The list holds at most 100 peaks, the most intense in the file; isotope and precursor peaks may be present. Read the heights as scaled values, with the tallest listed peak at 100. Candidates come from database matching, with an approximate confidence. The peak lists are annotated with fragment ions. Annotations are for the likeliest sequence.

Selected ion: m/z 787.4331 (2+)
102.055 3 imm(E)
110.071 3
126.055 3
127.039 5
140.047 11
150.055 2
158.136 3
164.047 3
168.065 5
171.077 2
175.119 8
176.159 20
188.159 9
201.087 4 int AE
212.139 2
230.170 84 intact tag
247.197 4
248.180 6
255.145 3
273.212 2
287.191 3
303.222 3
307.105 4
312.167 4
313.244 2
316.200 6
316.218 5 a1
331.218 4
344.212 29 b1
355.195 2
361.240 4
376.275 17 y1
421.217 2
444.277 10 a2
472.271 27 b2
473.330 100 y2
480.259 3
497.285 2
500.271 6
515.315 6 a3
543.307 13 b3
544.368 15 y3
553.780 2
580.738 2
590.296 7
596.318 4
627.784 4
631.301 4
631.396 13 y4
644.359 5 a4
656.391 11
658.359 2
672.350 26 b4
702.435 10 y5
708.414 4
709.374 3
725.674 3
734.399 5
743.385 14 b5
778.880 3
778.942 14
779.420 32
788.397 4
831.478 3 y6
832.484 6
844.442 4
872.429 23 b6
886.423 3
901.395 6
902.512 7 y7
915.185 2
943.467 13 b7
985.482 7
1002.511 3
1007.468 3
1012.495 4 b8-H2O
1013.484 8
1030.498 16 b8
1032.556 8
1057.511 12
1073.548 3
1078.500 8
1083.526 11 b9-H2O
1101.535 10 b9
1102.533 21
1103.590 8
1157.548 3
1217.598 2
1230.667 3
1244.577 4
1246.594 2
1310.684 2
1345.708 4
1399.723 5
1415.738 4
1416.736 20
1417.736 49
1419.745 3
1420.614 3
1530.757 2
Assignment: [TMT6plex]-NQAEAEASAPK[TMT6plex], 0.99
Modifications: a TMT 6/10/11-plex tag on the N-terminus and a TMT 6/10/11-plex tag on K11
Elemental formula: C61[13C]8H114N16[15N]2O23
Theoretical neutral mass: 1572.8513 Da
Mass error: +0.2 ppm
Matched intensity: 51%
Backbone bonds with an ion: 10 of 10
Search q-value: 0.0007
Source protein: Uncharacterized protein (NEMVEDRAFT_v1g160716, A7RMW0)
Species: Nematostella vectensis
Observed mass: 1572.852 Da
Order not shown by the fragments: none

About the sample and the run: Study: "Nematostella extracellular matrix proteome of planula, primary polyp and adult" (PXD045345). The biological material was derived from Nematostella vectensis. Conditions of this sample: material: decellularized mesoglea (extracellular matrix). Enzyme used for proteolysis: trypsin. Data were collected on Q Exactive.